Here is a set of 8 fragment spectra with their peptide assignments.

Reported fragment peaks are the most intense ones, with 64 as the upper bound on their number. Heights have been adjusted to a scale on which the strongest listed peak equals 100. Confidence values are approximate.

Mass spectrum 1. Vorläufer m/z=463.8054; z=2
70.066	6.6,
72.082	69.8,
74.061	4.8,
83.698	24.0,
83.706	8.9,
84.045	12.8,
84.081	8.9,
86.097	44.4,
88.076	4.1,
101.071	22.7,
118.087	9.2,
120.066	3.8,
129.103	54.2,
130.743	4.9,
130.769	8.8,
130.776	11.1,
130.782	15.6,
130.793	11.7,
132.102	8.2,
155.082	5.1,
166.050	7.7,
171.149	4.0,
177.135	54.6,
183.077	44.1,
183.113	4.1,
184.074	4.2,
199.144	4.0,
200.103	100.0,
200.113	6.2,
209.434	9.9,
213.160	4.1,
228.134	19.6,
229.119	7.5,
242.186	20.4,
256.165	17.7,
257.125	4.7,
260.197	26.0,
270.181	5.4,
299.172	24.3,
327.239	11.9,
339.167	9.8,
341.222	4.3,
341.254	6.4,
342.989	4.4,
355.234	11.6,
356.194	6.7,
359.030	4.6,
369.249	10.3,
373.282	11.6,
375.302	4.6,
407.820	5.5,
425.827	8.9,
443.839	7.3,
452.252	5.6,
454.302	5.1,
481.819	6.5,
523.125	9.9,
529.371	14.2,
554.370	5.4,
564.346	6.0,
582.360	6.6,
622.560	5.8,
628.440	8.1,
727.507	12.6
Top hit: AQVVGVLKI
Assignment confidence: 99%
Close rivals: none found
Intensity explained: 57%; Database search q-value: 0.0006
Marked peaks: 72.082 imm. V, 84.045 imm. Q-NH3, 84.081 imm. K-NH3, 86.097 imm. L/I, 101.071 imm. Q, 132.102 y1, 171.149 int. VV-CO, 183.077 b2-NH3, 199.144 int. VV, 200.103 b2, 213.160 int. VL, 228.134 int. QV, 242.186 y2-H2O, 256.165 int. VVG, 260.197 y2, 270.181 int. GVL, 299.172 b3, 341.254 int. VLK, 355.234 int. VVGV, 369.249 int. VGVL, 373.282 y3, 529.371 y5, 628.440 y6, 727.507 y7

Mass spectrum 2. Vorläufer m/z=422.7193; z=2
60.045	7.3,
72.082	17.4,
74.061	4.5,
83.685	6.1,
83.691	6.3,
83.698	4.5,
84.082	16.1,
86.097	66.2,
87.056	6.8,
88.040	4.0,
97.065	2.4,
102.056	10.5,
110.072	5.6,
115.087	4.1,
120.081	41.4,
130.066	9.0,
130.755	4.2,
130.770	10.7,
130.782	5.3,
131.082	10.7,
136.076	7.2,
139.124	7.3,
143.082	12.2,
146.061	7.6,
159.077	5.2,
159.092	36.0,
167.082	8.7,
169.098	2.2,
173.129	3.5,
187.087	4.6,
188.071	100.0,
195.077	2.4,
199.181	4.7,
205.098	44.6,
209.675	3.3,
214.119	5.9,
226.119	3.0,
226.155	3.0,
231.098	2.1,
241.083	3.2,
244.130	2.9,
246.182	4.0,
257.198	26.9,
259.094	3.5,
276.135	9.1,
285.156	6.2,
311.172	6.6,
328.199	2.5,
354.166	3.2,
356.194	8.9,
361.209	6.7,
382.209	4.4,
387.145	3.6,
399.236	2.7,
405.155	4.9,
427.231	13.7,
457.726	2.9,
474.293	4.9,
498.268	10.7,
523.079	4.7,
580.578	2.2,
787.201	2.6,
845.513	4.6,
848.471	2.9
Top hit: AAAAAAAAAW
Assignment confidence: 99%
Close rivals: none found
Intensity explained: 25%; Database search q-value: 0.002
Marked peaks: 115.087 a2, 143.082 b2, 159.092 imm. W, 187.087 y1-H2O, 205.098 y1, 214.119 b3, 276.135 y2, 285.156 b4, 328.199 a5, 356.194 b5, 399.236 a6, 427.231 b6, 498.268 b7

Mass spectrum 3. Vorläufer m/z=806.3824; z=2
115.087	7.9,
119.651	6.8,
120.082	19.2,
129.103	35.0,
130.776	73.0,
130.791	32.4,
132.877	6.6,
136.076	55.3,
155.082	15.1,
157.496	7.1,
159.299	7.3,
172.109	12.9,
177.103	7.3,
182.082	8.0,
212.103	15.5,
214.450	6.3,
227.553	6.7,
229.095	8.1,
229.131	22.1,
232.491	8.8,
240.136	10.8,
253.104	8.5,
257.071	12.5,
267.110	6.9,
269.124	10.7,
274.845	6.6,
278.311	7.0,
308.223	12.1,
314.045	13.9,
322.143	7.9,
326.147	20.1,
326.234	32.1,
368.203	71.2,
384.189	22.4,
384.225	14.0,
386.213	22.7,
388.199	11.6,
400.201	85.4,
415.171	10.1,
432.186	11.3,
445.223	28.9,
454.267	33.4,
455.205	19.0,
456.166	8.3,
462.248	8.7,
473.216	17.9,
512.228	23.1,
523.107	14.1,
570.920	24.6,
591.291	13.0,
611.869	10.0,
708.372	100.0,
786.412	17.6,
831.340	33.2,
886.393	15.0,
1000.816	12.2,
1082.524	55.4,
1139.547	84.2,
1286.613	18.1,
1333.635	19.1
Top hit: GGPGGFGPGGYPGGIHEV
Assignment confidence: 90%
Close rivals: none found
Intensity explained: 40%; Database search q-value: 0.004
Marked peaks: 120.082 imm. F, 136.076 imm. Y, 212.103 b3, 269.124 b4, 326.147 b5, 384.189 y3, 445.223 a6, 455.205 b6-H2O, 462.248 int. PGGIH, 473.216 b6, 512.228 b7-H2O, 591.291 int. PGGIHE, 708.372 y7, 886.393 b11-H2O, 1082.524 y11, 1139.547 y12, 1286.613 y13

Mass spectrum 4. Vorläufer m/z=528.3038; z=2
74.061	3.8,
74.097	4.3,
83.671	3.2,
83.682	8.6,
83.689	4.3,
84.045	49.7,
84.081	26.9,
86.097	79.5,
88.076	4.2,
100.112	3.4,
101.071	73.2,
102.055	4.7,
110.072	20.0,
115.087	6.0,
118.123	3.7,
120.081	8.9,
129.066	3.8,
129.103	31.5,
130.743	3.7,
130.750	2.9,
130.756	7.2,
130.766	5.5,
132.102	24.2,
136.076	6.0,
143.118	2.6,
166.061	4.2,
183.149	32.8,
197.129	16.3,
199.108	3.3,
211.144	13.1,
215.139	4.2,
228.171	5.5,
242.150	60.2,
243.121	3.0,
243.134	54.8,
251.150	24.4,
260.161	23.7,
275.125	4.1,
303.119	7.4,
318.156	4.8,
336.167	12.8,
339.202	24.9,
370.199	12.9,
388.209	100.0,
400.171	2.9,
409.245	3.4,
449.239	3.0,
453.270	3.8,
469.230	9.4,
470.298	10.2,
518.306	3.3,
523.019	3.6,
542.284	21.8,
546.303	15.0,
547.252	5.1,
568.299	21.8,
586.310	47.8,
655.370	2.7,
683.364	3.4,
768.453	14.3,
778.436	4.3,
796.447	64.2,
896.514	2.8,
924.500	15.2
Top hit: IHHPTPIQI
Assignment confidence: 99%
Close rivals: none found
Intensity explained: 77%; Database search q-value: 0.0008
Marked peaks: 74.061 imm. T, 84.045 imm. Q-NH3, 86.097 imm. L/I, 101.071 imm. Q, 110.072 imm. H, 132.102 y1, 183.149 int. PI-CO, 199.108 int. PT, 211.144 int. PI, 242.150 y2-H2O, 243.134 b4++, 251.150 b2, 260.161 y2, 275.125 int. HH, 318.156 int. HPT-H2O, 336.167 int. HPT, 339.202 int. PIQ, 370.199 b3-H2O, 388.209 b3, 409.245 int. PTPI, 453.270 y4-NH3, 470.298 y4, 568.299 b5-H2O, 586.310 b5, 655.370 a6, 683.364 b6, 768.453 a7, 778.436 b7-H2O, 796.447 b7, 896.514 a8, 924.500 b8

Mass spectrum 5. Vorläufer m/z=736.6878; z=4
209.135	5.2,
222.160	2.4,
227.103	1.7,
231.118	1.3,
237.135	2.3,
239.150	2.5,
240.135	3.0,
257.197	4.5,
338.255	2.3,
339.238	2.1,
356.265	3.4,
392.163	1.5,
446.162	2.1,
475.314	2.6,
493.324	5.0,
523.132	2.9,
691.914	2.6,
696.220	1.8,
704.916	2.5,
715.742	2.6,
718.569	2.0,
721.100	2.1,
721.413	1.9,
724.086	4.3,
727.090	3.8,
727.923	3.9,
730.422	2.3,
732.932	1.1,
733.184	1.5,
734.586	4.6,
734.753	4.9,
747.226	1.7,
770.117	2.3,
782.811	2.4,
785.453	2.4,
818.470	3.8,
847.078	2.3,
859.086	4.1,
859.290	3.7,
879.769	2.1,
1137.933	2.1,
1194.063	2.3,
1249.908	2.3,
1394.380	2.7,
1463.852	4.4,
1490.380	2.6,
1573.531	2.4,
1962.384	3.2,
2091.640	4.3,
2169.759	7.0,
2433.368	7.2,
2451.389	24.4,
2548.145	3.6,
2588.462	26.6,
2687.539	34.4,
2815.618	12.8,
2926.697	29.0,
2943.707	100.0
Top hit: KKVHPAVVIRQRKSYRRKDGVFLY
Assignment confidence: 90%
Close rivals: none found
Intensity explained: 60%; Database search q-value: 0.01
Marked peaks: 257.197 b2, 338.255 b3-H2O, 339.238 b3-NH3, 356.265 b3, 475.314 b4-H2O, 493.324 b4, 782.811 b19+++, 785.453 y19+++, 2433.368 y20-H2O, 2451.389 y20, 2588.462 y21, 2687.539 y22, 2815.618 y23, 2943.707 prec

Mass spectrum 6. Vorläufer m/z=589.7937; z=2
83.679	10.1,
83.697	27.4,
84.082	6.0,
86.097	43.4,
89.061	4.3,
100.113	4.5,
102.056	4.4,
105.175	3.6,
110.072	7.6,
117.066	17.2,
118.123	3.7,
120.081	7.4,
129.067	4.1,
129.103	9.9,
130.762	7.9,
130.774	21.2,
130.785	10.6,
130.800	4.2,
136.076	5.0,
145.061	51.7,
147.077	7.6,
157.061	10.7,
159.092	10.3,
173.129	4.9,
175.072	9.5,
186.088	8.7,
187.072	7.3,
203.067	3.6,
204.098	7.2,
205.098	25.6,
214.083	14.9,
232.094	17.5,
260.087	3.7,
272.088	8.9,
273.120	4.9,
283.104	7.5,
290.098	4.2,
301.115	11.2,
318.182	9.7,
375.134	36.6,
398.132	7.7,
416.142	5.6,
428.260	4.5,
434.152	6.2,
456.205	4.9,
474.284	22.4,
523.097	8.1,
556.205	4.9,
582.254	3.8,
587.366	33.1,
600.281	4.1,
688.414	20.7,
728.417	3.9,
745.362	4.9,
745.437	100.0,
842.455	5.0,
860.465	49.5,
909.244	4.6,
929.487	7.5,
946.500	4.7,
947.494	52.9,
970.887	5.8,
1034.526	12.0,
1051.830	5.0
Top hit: SGSSDGTIRLW
Assignment confidence: 99%
Close rivals: none found
Intensity explained: 68%; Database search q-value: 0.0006
Marked peaks: 86.097 imm. L/I, 117.066 a2, 145.061 b2, 147.077 int. SS-CO, 157.061 int. SS-H2O, 159.092 imm. W, 175.072 int. SS, 203.067 int. SD, 204.098 a3, 205.098 y1, 214.083 b3-H2O, 232.094 b3, 260.087 int. SDG, 272.088 int. SSD-H2O, 290.098 int. SSD, 301.115 b4-H2O, 318.182 y2, 416.142 b5-H2O, 428.260 int. GTIR, 434.152 b5, 474.284 y3, 587.366 y4, 688.414 y5, 728.417 y6-NH3, 745.437 y6, 842.455 y7-H2O, 860.465 y7, 929.487 y8-H2O, 947.494 y8, 1034.526 y9

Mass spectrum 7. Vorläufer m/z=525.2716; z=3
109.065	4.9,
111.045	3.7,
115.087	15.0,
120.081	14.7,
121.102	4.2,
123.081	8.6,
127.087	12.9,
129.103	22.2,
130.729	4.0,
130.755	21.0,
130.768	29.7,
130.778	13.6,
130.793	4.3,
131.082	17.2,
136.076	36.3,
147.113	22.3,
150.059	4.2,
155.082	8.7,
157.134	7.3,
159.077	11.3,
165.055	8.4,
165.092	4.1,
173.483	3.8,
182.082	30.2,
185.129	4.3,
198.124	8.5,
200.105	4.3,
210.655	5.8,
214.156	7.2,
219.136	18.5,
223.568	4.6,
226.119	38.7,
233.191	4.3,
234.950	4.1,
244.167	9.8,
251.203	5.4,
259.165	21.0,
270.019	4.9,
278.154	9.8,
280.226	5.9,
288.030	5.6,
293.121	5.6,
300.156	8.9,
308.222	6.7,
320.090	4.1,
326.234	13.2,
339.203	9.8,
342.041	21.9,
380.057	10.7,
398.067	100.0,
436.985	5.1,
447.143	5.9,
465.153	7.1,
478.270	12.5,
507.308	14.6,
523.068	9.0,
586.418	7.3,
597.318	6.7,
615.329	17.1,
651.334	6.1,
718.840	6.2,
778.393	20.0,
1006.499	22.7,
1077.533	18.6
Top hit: TGPQLADLYHSLMK
Assignment confidence: 99%
Close rivals: none found
Intensity explained: 30%; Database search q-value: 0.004
Marked peaks: 129.103 y1-H2O, 131.082 a2, 136.076 imm. Y, 147.113 y1, 159.077 b2, 278.154 y2, 300.156 int. LAD, 339.203 int. PQL, 478.270 y4, 597.318 y5-H2O, 615.329 y5, 651.334 y11-NH3++, 778.393 y6, 1006.499 y8, 1077.533 y9

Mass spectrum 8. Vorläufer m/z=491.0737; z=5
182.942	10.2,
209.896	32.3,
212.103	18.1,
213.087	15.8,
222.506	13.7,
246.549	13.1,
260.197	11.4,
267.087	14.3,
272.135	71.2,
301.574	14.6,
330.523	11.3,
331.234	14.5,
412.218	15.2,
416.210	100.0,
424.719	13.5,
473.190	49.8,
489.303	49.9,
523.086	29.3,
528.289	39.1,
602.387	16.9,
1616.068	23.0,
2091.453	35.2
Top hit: RDQKWHDKQYKKAHLGTALK
Assignment confidence: 90%
Close rivals: none found
Intensity explained: 33%; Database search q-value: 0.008
Marked peaks: 260.197 y2, 272.135 b2, 331.234 y3, 489.303 y5, 528.289 b4, 602.387 y6

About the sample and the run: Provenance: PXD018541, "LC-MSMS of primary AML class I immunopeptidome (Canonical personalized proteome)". Species: Homo sapiens. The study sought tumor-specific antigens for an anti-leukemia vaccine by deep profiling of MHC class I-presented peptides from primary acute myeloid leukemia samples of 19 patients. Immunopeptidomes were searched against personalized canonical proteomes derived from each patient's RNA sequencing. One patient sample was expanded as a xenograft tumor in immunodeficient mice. The workflow contained no protease digestion step. The data come from Q Exactive HF.